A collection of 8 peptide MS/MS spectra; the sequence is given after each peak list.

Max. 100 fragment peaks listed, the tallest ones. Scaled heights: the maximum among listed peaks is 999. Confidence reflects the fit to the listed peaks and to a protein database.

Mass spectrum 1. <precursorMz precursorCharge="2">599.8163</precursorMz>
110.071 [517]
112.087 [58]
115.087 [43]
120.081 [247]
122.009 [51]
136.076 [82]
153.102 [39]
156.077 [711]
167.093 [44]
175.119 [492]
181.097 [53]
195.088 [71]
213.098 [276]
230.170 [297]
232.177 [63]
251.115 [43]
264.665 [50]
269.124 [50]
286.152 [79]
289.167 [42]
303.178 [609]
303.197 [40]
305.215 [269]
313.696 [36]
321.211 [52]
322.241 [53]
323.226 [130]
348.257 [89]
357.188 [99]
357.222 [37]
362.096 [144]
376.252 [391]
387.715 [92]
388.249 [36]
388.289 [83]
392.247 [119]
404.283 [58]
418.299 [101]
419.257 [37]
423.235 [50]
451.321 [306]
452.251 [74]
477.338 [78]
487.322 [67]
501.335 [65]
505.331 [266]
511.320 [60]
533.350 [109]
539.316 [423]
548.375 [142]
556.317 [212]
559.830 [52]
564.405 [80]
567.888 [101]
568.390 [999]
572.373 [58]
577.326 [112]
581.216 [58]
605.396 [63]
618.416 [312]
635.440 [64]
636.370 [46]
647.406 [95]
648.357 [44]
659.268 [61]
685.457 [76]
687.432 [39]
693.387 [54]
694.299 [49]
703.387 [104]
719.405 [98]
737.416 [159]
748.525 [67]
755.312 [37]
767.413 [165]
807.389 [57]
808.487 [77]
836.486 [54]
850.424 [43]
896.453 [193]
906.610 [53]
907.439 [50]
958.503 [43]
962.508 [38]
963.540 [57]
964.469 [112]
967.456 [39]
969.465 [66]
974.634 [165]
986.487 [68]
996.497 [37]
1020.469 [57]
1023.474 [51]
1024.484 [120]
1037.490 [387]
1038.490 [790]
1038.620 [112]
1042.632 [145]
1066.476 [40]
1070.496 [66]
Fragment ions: y1 at 175.119; y2 at 303.178; y4 at 581.216; y5 at 694.299; y6 at 807.389; b1 at 392.247; b2 at 505.331; b3 at 618.416; b4 at 767.413; b5 at 896.453; y2-NH3 at 286.152; b2-H2O at 487.322; a2 at 477.338; immonium R-NH3 at 112.087; whole tag at 305.215
Candidate: [+304.2071]-SLLC[+45.9877]EQR (good, 90%)

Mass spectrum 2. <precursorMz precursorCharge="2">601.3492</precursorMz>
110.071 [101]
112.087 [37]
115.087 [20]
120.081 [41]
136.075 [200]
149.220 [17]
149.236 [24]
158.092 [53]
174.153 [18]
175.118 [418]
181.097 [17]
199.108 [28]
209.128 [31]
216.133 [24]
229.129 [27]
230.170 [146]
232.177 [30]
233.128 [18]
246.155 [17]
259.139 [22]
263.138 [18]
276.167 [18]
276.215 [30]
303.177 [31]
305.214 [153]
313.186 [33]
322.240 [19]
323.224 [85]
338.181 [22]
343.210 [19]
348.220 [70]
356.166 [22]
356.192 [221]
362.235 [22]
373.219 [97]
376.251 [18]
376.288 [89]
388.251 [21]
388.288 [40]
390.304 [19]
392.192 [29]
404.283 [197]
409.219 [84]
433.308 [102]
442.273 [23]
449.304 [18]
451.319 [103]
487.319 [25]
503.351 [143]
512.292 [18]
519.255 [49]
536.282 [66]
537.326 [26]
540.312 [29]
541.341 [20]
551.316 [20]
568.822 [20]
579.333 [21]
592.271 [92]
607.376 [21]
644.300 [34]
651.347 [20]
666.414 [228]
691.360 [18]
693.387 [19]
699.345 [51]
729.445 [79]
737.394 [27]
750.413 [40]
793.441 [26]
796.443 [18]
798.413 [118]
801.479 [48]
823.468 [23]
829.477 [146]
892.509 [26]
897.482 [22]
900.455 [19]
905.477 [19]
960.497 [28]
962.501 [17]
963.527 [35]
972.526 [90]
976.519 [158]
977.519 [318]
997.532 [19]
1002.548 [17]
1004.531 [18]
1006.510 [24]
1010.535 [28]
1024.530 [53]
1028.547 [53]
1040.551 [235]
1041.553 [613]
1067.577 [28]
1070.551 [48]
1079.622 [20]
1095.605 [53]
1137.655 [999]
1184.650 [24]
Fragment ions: y1 at 175.118; y2 at 276.167; y3 at 373.219; y4 at 536.282; y5 at 699.345; y6 at 798.413; b1 at 404.283; b2 at 503.351; b3 at 666.414; b4 at 829.477; y1-NH3 at 158.092; y2-NH3 at 259.139; y3-NH3 at 356.192; y4-NH3 at 519.255; a1 at 376.288; a4 at 801.479; immonium R-NH3 at 112.087; immonium Y at 136.075; whole tag at 305.214
Candidate: (tmtpro)-VVYYPTR (firm, 99%)
Precursor mass error: +0.9 ppm | Explained intensity: 32% | Bonds covered: 6 of 6

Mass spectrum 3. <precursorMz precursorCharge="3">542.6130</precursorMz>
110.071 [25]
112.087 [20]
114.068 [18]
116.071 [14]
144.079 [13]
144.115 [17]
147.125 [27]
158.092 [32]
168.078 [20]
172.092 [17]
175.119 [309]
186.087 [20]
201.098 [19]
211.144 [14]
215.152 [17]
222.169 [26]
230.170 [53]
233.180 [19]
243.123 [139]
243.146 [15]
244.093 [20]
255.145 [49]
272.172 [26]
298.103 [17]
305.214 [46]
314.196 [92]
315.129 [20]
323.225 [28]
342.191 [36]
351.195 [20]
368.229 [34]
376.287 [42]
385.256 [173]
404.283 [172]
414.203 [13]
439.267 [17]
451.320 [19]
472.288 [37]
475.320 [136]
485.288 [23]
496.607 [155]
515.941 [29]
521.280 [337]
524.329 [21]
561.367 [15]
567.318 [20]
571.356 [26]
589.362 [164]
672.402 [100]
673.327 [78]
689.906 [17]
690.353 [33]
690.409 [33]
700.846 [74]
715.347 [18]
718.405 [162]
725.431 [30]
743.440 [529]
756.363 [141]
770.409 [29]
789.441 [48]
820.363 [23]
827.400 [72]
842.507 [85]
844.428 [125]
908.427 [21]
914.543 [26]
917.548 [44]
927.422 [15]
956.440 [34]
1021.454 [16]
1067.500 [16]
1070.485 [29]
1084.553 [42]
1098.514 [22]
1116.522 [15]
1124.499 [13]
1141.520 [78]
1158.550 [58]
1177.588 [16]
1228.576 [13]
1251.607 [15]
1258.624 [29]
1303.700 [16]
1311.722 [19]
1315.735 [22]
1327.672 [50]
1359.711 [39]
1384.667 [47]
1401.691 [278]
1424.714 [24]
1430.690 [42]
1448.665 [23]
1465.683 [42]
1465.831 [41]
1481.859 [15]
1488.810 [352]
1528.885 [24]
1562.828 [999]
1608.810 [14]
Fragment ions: y1 at 175.119; y3 at 385.256; y5 at 690.353; y7 at 908.427; b1 at 404.283; b2 at 475.320; b3 at 589.362; b4 at 718.405; b5 at 789.441; y1-NH3 at 158.092; y3-NH3 at 368.229; y4-NH3 at 524.329; y5-NH3 at 673.327; y6-NH3 at 820.363; y7-CH4SO at 844.428; y10-CH4SO at 1158.550; b3-H2O at 571.356; a1 at 376.287; a3 at 561.367; a4 at 690.409; parent-CH4SO+++ at 521.280; ANE internal at 315.129; immonium R-NH3 at 112.087; whole tag at 305.214
Candidate: [+304.2071]-VANEAM[+15.9949]C[+45.9877]RPIR (good, 90%)

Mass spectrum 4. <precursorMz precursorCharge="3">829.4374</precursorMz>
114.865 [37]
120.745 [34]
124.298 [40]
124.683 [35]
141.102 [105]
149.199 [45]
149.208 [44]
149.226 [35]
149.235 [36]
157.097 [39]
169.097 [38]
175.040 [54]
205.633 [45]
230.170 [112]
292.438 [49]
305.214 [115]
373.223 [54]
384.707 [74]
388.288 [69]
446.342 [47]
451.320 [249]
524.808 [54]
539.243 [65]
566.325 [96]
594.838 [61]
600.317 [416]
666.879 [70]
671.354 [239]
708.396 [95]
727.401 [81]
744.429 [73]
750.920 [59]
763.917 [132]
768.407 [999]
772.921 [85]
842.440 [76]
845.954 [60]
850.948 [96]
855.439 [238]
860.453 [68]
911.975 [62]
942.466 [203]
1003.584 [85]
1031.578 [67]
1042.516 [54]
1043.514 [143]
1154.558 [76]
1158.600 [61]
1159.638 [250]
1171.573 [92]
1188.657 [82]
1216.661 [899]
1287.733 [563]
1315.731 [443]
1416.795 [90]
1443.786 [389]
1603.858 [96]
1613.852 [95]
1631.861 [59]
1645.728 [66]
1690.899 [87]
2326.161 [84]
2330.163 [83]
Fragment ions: y1 at 451.320; y2 at 600.317; y3 at 671.354; y4 at 768.407; y4++ at 384.707; y5 at 855.439; y6 at 942.466; y7 at 1043.514; y8 at 1171.573; b4 at 744.429; b7 at 1031.578; b8 at 1159.638; b9 at 1216.661; b10 at 1315.731; b11 at 1443.786; b12++ at 772.921; b13 at 1631.861; y8-NH3 at 1154.558; b4-NH3 at 727.401; b12-H2O++ at 763.917; b13-H2O at 1613.852; b14-H2O++ at 850.948; a7 at 1003.584; a10 at 1287.733; PA-CO internal at 141.102; GV internal at 157.097; PA internal at 169.097; whole tag at 305.214
Candidate: [+304.2071]-RGPEVTSQGVQTSSPAC[+45.9877]K[+304.2071] (good, 90%)

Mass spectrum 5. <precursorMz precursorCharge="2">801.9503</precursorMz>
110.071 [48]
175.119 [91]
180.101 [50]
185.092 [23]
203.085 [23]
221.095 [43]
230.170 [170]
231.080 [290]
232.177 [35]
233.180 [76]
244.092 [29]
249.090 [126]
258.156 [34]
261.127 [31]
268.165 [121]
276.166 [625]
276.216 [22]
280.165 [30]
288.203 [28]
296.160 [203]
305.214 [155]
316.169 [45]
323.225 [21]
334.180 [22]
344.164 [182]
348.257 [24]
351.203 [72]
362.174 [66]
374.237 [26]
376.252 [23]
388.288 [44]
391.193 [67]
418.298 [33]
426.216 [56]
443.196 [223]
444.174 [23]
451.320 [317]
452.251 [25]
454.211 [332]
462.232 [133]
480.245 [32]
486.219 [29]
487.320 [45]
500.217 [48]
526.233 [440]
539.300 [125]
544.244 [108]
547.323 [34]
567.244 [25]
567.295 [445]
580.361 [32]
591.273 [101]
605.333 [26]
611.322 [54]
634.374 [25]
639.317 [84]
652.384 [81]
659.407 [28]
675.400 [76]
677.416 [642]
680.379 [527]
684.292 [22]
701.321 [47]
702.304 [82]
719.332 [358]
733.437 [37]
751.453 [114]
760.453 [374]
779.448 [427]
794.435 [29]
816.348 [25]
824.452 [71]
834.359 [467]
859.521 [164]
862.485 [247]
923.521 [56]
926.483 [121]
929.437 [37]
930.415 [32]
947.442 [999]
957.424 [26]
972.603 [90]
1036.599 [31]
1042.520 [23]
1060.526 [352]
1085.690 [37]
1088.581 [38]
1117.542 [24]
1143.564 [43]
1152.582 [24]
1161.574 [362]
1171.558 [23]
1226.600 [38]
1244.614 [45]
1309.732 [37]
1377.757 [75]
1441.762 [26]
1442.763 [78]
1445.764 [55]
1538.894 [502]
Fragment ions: y1 at 451.320; y2 at 580.361; y3 at 677.416; y4 at 824.452; y5 at 923.521; y6 at 1036.599; b1 at 454.211; b2 at 567.295; b3 at 680.379; b4 at 779.448; b5 at 926.483; b7 at 1152.582; y3-H2O at 659.407; y4-CH4SO at 760.453; y5-CH4SO at 859.521; y6-CH4SO at 972.603; y7-CH4SO at 1085.690; b5-CH4SO at 862.485; b7-CH4SO at 1088.581; a1 at 426.216; a2 at 539.300; a3 at 652.384; a4 at 751.453; VM[+15.9949]P internal at 344.164; whole tag at 305.214
Candidate: [+304.2071]-C[+45.9877]IIVM[+15.9949]PEK[+304.2071] (good, 90%)

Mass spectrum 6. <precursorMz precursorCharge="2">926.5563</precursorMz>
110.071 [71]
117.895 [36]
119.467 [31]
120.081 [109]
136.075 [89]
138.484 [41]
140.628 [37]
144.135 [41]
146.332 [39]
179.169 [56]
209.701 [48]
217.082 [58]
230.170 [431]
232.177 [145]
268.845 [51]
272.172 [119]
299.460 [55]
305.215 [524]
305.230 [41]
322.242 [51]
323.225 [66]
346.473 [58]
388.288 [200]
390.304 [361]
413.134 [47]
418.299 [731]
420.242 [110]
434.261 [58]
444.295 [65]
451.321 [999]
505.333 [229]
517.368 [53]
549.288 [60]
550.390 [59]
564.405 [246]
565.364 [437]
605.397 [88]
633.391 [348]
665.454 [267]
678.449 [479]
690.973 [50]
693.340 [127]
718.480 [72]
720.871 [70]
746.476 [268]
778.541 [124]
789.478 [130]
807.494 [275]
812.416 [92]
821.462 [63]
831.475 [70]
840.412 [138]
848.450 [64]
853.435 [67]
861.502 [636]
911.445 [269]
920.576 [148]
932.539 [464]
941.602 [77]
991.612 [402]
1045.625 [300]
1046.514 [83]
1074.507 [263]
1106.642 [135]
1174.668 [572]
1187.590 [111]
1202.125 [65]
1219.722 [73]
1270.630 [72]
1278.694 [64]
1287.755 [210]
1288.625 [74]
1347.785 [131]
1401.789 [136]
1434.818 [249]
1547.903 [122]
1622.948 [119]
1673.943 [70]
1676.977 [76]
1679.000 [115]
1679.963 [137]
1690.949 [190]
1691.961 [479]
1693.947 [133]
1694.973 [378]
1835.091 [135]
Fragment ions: y1 at 451.321; y2 at 565.364; y3 at 678.449; y4 at 807.494; y5 at 920.576; y6 at 991.612; y7 at 1106.642; y8 at 1219.722; y9 at 1347.785; y10 at 1434.818; b1 at 418.299; b2 at 505.333; b3 at 633.391; b4 at 746.476; b5 at 861.502; b6 at 932.539; b7 at 1045.625; b8 at 1174.668; b9 at 1287.755; b10 at 1401.789; y4-H2O at 789.478; a1 at 390.304; a3 at 605.397; a4 at 718.480; whole tag at 305.215
Candidate: (tmtpro)-ISQLDALELNK(tmtpro) (firm, 99%)
Precursor mass error: +1.0 ppm | Explained intensity: 55% | Bonds covered: 10 of 10

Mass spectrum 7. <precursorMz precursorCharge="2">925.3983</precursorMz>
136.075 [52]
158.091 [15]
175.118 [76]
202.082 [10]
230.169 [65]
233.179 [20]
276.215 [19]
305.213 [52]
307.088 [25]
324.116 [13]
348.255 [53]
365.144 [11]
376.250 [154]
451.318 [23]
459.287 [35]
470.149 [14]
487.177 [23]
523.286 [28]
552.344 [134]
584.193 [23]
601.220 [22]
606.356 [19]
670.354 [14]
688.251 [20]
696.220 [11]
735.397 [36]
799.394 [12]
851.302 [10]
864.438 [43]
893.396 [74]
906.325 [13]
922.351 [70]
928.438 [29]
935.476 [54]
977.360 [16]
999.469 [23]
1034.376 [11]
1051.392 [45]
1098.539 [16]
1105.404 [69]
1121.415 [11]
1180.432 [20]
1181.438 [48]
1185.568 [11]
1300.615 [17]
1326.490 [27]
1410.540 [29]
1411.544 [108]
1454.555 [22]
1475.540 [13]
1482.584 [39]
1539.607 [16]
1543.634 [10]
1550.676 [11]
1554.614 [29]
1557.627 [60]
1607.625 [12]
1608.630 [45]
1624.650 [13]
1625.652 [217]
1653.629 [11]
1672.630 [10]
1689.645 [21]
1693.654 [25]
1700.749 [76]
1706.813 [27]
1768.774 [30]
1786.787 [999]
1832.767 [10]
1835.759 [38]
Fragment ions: y1 at 175.118; y2 at 324.116; y3 at 487.177; y4 at 601.220; y5 at 688.251; y7 at 922.351; y8 at 1051.392; y9 at 1180.432; b1 at 376.250; b2 at 523.286; b3 at 670.354; b4 at 799.394; b5 at 928.438; b6 at 999.469; y1-NH3 at 158.091; y2-NH3 at 307.088; y3-NH3 at 470.149; y4-NH3 at 584.193; y11-CH4SO at 1410.540; b2-CH4SO at 459.287; b3-CH4SO at 606.356; b4-CH4SO at 735.397; b5-CH4SO at 864.438; b6-CH4SO at 935.476; b7-CH4SO at 1098.539; b8-CH4SO at 1185.568; a1 at 348.255; parent-CH4SO++ at 893.396; YSN internal at 365.144; immonium Y at 136.075; whole tag at 305.213
Candidate: [+304.2071]-AM[+15.9949]FEEAYSNYC[+45.9877]R (good, 90%)

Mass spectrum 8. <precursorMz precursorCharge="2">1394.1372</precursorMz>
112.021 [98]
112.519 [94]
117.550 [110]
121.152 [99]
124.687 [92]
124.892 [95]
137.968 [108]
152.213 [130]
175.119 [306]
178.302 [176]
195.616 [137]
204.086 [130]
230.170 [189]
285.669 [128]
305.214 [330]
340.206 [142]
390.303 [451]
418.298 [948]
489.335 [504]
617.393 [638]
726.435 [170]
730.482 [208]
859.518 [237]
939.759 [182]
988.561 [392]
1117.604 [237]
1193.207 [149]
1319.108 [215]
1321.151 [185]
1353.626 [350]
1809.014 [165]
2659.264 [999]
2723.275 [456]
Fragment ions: y1 at 175.119; b1 at 418.298; b2 at 489.335; b3 at 617.393; b4 at 730.482; b5 at 859.518; b6 at 988.561; b7 at 1117.604; a1 at 390.303; whole tag at 305.214
Candidate: (tmtpro)-IAQLEEELEEEQGNM(ox)EAM(ox)SDR (good, 90%)
Precursor mass error: +1.8 ppm | Explained intensity: 48% | Bonds covered: 8 of 20

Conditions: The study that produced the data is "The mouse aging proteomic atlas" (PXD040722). This one is from Mus musculus. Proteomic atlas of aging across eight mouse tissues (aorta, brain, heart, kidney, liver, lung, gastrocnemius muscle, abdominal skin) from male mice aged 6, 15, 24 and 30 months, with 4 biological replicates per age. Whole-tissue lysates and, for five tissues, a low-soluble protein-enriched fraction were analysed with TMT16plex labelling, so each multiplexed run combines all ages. The proteins underwent trypsin digestion. For these measurements the instrument was Orbitrap Fusion Lumos.